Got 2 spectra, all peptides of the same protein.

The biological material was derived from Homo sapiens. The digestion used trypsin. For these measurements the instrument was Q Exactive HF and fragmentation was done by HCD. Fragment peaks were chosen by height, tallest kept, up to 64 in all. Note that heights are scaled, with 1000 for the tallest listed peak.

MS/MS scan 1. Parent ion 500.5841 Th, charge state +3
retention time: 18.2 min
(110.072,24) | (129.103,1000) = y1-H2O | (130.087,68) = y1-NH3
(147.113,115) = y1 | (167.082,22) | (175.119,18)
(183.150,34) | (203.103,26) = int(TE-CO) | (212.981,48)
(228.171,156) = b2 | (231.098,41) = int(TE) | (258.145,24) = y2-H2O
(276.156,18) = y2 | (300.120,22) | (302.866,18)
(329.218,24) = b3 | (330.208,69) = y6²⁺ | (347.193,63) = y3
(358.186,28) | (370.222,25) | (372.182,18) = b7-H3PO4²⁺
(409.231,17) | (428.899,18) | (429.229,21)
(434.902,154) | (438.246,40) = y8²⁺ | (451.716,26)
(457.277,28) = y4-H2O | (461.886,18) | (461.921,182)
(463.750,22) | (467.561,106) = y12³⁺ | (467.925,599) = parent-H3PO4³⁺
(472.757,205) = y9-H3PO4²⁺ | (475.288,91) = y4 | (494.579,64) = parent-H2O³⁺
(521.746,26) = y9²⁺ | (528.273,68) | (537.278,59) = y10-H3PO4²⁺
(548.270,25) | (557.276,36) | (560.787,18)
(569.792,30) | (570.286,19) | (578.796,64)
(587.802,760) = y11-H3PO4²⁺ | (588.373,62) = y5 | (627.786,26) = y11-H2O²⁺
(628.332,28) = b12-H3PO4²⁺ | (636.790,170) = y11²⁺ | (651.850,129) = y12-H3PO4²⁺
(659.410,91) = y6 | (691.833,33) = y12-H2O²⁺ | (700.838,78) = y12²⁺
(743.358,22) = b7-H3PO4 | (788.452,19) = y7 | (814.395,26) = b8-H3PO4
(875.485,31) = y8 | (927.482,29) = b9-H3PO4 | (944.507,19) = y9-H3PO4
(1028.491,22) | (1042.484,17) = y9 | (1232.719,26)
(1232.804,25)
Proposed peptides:
1. VKTES[Phospho]SEALKAEK, near certain

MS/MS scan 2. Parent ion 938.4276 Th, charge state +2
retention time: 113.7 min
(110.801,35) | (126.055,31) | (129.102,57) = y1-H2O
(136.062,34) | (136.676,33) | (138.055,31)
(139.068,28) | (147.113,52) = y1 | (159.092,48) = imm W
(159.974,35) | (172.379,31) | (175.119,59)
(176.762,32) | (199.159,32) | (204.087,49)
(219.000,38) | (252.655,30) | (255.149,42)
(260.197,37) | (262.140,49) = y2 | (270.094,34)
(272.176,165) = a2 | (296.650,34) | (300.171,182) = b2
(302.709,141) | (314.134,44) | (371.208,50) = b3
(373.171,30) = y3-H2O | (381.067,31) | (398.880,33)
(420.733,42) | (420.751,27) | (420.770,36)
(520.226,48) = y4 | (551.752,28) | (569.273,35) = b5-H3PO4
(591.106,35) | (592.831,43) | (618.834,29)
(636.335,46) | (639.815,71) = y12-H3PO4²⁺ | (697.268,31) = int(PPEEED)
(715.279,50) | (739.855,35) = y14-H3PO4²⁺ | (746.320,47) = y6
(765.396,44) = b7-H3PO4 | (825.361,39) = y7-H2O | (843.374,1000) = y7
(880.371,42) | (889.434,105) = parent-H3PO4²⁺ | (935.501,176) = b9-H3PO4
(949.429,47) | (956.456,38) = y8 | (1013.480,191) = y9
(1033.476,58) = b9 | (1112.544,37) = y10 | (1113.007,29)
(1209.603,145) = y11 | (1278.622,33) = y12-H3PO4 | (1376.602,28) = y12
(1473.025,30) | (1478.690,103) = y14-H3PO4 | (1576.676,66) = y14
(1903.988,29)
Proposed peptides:
1. WLAES[Phospho]PVGLPPEEEDK, near certain

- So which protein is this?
  Microtubule-associated protein 1A (MAP1A, P78559).